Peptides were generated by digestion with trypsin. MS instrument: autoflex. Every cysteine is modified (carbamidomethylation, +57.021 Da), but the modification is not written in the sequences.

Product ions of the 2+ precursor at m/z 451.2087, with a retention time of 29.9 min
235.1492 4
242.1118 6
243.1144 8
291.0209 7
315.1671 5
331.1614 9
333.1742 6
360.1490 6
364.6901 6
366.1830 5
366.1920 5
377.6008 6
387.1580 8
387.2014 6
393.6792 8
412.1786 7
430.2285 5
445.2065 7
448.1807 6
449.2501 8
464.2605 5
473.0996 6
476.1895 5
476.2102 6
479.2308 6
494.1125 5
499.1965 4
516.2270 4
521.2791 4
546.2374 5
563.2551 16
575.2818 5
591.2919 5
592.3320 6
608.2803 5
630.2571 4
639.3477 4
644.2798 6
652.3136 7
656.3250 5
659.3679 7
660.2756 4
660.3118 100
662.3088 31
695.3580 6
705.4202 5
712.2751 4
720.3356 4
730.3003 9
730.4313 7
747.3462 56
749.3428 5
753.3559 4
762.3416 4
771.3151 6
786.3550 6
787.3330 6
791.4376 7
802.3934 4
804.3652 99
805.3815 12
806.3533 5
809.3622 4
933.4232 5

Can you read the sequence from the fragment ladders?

The precursor ion (m/z 451.2087, charge 2+) has a neutral mass of 900.403 Da.

Here is the y series, read from the C-terminus and starting from water plus a proton (19.018):
y(n) 563.2551: +544.2373 = a gap, left open
y(n) 660.3118: +97.0567 = P
y(n) 747.3462: +87.0344 = S
y(n) 804.3652: +57.0190 = G
From the end of the y ladder to the whole peptide (MH+): 97.04 = P

b ladder, starting at 1.007 for a proton, read from the N-terminus:
b(n) 242.1118: +241.1045 = a gap, left open
b(n) 499.1965: +257.0847 = possibly C(+57.02) + P, or E + Q
Subtract the last b ion from the whole peptide (MH+, less water): 384.20 = a gap, left open

Between the cleavages of b 499.1965 and y 563.2551, by the precursor mass: 160.03 = C(+57.02)

From these steps alone: PGSPC[gap 384.20].

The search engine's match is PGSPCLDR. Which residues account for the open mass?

LDR accounts for the 384.20 gap (calc. 384.212).
The peptide's calculated mass is 900.412 Da.

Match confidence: very strong
Peaks accounted for:
m/z 242.1118: b3
m/z 393.6792: y7-H2O^2
m/z 499.1965: b5
m/z 546.2374: y4-NH3
m/z 563.2551: y4
m/z 660.3118: y5
m/z 747.3462: y6
m/z 786.3550: y7-H2O
m/z 787.3330: y7-NH3
m/z 804.3652: y7